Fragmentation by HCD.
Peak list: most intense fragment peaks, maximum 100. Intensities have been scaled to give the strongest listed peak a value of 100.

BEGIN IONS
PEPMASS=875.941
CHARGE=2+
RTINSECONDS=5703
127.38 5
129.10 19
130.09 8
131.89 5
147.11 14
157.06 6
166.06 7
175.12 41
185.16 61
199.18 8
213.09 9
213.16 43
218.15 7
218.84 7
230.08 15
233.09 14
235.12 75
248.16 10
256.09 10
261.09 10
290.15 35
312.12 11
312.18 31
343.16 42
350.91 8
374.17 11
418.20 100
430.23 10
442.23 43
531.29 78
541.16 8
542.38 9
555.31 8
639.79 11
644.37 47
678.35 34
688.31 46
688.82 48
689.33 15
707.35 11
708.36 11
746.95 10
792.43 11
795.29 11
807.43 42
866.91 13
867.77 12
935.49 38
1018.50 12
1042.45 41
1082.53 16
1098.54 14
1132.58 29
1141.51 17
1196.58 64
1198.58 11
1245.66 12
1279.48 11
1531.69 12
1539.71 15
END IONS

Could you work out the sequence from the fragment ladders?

In neutral form, the 2+ precursor at m/z 875.941 has a mass of 1749.867 Da.

From a start of water plus a proton (19.018), the y ions read from the C-terminal end:
y1 175.12: +156.10 = R
y2 290.15: +115.03 = D
y3 418.20: +128.05 = Q
y4 531.29: +113.09 = L/I
y5 644.37: +113.08 = L/I
y6 807.43: +163.06 = Y
y7 935.49: +128.06 = Q
y8 1082.53: +147.04 = M(+15.99)
y9 1196.58: +114.05 = N
The last y ion falls 554.29 short of MH+, which corresponds to residues not identified by this step

b-ion ladder, read starting at the N-terminus, from a single proton (1.007):
b2 213.16: +212.15 = a gap consistent with L/I + V
b4 442.23: +229.07 = a gap consistent with D + N
b5 555.31: +113.08 = L/I

What the steps support is <gap 212.15><gap 229.07>LNM[Oxidation]QYLLQDR; they leave the rest open. L stands for leucine or isoleucine, which have the same mass.

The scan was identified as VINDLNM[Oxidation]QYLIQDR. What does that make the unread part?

VI accounts for the 212.15 gap (calc. 212.152).
ND accounts for the 229.07 gap (calc. 229.070).
Peptide mass: 1749.872 Da (calculated).

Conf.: secure, 99%
Fragment assignments:
418.20 → y3
531.29 → y4
1196.58 → y9
185.16 → a2
644.37 → y5
213.16 → b2
442.23 → b4
807.43 → y6
343.16 → int. IND
175.12 → y1
935.49 → y7
290.15 → y2
1132.58 → y9-CH4SO
1082.53 → y8
230.08 → int. ND
1245.66 → y10-CH4SO
555.31 → b5